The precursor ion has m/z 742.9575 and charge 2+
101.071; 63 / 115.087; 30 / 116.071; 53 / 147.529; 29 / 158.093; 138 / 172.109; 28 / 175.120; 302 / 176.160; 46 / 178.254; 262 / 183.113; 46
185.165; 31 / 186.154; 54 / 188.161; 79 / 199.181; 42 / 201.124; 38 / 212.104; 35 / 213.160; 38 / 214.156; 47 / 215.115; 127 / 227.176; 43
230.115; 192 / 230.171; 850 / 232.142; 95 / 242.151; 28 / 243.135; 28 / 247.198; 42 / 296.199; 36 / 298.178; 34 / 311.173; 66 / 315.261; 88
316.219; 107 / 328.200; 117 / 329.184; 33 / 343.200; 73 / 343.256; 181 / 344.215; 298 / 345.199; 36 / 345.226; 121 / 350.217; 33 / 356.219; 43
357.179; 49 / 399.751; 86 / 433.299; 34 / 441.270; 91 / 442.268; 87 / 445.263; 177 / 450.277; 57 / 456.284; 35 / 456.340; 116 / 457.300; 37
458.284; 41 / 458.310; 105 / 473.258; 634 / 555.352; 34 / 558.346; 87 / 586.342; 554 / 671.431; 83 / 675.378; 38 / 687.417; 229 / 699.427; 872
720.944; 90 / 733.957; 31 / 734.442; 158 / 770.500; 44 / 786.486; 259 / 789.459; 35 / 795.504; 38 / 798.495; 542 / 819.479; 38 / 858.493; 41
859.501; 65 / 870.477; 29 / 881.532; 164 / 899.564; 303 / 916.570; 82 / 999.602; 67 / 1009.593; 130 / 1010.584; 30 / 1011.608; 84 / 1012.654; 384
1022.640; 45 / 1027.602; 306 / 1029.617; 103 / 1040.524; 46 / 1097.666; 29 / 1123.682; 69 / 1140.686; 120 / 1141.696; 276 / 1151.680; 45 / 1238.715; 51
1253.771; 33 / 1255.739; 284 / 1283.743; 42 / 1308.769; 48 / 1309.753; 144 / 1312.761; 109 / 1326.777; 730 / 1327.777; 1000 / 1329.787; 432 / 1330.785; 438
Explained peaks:
y1	175.120
y2	232.142
y3	345.226
y4	458.310
y6	687.417
y7	786.486
y8	899.564
y9	1012.654
y10	1141.696
b1	344.215
b2	473.258
b3	586.342
b4	699.427
b5	798.495
b7	1027.602
b8	1140.686
b9	1253.771
y1-NH3	158.093
y2-NH3	215.115
y3-NH3	328.200
y10-H2O	1123.682
b6-H2O	881.532
b7-H2O	1009.593
b7-NH3	1010.584
a1	316.219
a2	445.263
a3	558.346
a4	671.431
a5	770.500
a7	999.602
precursor-H2O^2+	733.957
precursor-NH3^2+	734.442
int. VT-H2O	183.113
int. LV-CO	185.165
int. LL-CO	199.181
int. VT	201.124
int. TQ-H2O	212.104
int. LV	213.160
int. QI-CO	214.156
int. LL	227.176
int. TQ	230.115
int. QI	242.151
int. EL	243.135
int. VTQ-H2O	311.173
int. VTQ	329.184
int. TQI	343.200
int. ELL	356.219
int. LVTQ	442.268
int. TQIL	456.284
imm. Q	101.071
tag ion	230.171
Putative IDs:
- [TMT6plex]-NELLVTQILGR 99%
Mods: a TMT 6/10/11-plex tag on the N-terminus
Molecular formula: C63[13C]4H118N17[15N]O19
Error: +5.3 ppm
Bond coverage: 9 of 10
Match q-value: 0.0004
Protein: Radical SAM domain protein (Dhaf_4173, B8FTT9)
Protein positions: 284-294
Measured neutral mass: 1483.900 Da
Order taken from the database: T6-Q7

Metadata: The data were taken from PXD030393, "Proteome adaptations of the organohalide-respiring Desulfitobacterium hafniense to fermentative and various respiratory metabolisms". Sample from Desulfitobacterium hafniense DCB-2. Experimental condition: strain: DCB-2; material: cells; extract: OFF-Gel peptide fraction; fraction: 06. Protein cleavage by trypsin. Acquisition details: instrument Orbitrap Fusion Lumos, fragmentation HCD.